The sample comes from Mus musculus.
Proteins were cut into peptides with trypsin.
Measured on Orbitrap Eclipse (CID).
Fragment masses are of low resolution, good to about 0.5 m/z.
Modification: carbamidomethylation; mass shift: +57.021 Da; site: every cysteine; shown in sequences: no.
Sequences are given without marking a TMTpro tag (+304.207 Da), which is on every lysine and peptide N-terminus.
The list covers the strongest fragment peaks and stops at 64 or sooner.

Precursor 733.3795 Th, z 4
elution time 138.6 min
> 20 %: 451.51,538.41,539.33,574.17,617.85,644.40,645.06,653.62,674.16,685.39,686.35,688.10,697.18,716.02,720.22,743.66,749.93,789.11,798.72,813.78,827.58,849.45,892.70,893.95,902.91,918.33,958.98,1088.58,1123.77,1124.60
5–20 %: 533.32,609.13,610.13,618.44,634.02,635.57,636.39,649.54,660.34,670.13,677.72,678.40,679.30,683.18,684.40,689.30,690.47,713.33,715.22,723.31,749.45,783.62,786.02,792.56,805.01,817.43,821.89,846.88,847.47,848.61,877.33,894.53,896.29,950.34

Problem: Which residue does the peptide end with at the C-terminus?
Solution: Residue: lysine (K).

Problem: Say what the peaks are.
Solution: 451.51 y1; 538.41 y2; 685.39 y3; 789.11 b12++; 902.91 b14++; 813.78 y12++; 1123.77 b18++; 697.18 b10++; 892.70 y14++; 688.10 b10-H2O++; 686.35 y3 isotope; 958.98 b15++; 918.33 b5; 539.33 y2 isotope; 847.47 b4; 950.34 y15++ or b15-H2O++

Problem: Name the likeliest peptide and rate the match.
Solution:
#1 SYYEANDSASAINIIEEAFSK (confidence 99%)

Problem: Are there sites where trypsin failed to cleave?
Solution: No, none.